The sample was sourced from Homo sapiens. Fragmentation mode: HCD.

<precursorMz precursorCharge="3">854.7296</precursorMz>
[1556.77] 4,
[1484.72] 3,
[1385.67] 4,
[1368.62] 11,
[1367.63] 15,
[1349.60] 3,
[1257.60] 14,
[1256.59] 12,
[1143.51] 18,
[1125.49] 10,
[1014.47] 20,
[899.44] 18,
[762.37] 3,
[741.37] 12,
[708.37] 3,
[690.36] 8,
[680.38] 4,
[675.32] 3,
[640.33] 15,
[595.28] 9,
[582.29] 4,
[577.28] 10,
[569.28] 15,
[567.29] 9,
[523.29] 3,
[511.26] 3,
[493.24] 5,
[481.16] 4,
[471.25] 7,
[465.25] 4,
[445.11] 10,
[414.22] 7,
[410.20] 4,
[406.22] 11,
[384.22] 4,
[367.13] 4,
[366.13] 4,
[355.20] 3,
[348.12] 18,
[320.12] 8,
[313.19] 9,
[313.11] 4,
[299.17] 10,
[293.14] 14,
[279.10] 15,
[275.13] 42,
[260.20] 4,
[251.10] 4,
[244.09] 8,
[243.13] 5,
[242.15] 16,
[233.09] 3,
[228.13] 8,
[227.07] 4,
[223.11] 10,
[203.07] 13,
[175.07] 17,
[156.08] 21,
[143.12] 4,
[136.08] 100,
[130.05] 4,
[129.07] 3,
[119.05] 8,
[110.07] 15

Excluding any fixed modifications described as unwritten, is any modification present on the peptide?
No modifications to list.

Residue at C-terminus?
Histidine (H)

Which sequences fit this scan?
1) DSYDQSALQAVQLEDGTTAYIHH (confidence 99%)

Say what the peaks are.
136.08: Imm-Y; 275.13: y2-H2O; 156.08: y1; 1014.47: y9; 899.44: y8; 1143.51: y10; 348.12: b3-H2O; 175.07: a2; 242.15: int. LQ; 569.28: y4; 1367.63: y12-NH3; 279.10: int. YD; 110.07: Imm-H; 640.33: y5; 293.14: y2; 1257.60: y11 M+1; 203.07: b2; 1256.59: y11; 741.37: y6; 406.22: y3; 299.17: int. QAV; 1125.49: y10-H2O; 223.11: int. SY-CO; 313.19: int. ALQ; 244.09: int. DQ; 228.13: int. VQ; 414.22: int. YIH; 243.13: int. LE; 366.13: b3; 384.22: int. ALQA; 481.16: b4; 251.10: int. SY; 233.09: int. SY-H2O

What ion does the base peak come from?
mz=136.08; ion=Imm-Y; description=the immonium ion of tyrosine

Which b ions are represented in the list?
b2, b3 and b4.